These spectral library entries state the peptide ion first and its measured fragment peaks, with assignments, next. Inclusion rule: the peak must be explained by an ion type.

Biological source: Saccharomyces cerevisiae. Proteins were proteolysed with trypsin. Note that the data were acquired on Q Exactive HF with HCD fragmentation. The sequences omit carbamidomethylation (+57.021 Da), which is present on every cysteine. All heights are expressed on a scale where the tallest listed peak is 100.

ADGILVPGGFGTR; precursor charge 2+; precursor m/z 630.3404
120.08 6.7 [immonium F]
143.12 5.5 [internal-GI-CO]
159.08 1.7 [a2]
169.13 5.2 [internal-VP-CO]
171.11 3.0 [internal-GI]
175.12 4.5 [y1]
185.17 2.3 [internal-LV-CO]
187.07 2.5 [b2]
197.13 7.1 [internal-VP]
213.16 2.5 [internal-LV]
244.09 10.4 [b3]
284.20 5.9 [internal-GIL]
286.14 5.9 [internal-DGI]
311.17 9.8 [internal-VPGG]
329.18 10.3 [a4]
339.17 2.7 [b4-H2O]
346.18 3.5 [y7^2]
357.18 11.4 [b4]
399.22 5.2 [internal-DGIL]
442.27 5.6 [a5]
452.25 2.2 [y9^2]
470.26 5.5 [b5]
594.30 3.1 [y6]
673.34 2.0 [y7-H2O]
674.32 4.6 [y7-NH3]
691.35 100.0 [y7]
790.42 22.4 [y8]
903.51 31.4 [y9]
How sure: 99%